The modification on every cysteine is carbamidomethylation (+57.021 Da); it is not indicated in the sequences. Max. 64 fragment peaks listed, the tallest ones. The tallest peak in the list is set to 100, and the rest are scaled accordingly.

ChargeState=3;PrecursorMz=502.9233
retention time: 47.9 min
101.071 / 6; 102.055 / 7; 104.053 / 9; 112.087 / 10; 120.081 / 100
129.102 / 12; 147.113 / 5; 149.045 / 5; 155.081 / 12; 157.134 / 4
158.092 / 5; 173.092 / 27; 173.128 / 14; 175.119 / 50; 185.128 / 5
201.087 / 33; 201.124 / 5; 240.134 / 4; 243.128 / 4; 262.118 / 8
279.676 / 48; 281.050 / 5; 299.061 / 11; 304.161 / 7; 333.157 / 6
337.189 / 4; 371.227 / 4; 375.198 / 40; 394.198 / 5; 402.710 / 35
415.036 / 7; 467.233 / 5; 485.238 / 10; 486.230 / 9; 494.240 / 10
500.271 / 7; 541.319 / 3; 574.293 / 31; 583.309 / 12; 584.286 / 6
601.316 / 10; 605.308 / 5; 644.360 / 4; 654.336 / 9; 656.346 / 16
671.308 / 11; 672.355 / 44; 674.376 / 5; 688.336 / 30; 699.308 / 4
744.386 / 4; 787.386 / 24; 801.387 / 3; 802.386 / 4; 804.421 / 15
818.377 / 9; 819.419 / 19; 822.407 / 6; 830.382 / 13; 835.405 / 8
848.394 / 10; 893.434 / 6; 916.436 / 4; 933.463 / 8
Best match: KEIETAFNAQAER - 99%
Mass error: +0.4 ppm
Share of listed intensity explained: 64%
Cleavages seen: 9 of 12
Observed mass: 1505.748 Da
Stretches of unproven order: K1-I3, A9-Q10
Identified fragments: 175.119 y_1 | 304.161 y_2 | 375.198 y_3 | 574.293 y_5 | 688.336 y_6 | 835.405 y_7 | 371.227 b_3 | 500.271 b_4 | 601.316 b_5 | 672.355 b_6 | 819.419 b_7 | 933.463 b_8 | 467.233 b_8 2+ | 158.092 y_1-NH3 | 486.230 y_4-NH3 | 243.128 y_4-H2O 2+ | 671.308 y_6-NH3 | 818.377 y_7-NH3 | 240.134 b_2-H2O | 583.309 b_5-H2O | 584.286 b_5-NH3 | 916.436 b_8-NH3 | 494.240 b_9-NH3 2+ | 644.360 a_6 | 155.081 int TA-H2O | 173.092 int TA | 201.087 int AE | 262.118 int FN | 333.157 int AFN | 101.071 Imm-Q | 102.055 Imm-E | 112.087 Imm-R-NH3 | 120.081 Imm-F

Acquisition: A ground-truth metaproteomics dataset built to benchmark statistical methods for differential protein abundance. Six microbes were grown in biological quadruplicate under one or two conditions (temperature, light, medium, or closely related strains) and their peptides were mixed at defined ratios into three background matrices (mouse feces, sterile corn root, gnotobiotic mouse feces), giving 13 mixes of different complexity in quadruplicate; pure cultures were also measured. The protease used was trypsin. The fragmentation method was HCD, and the measurements were made on Orbitrap Exploris 480.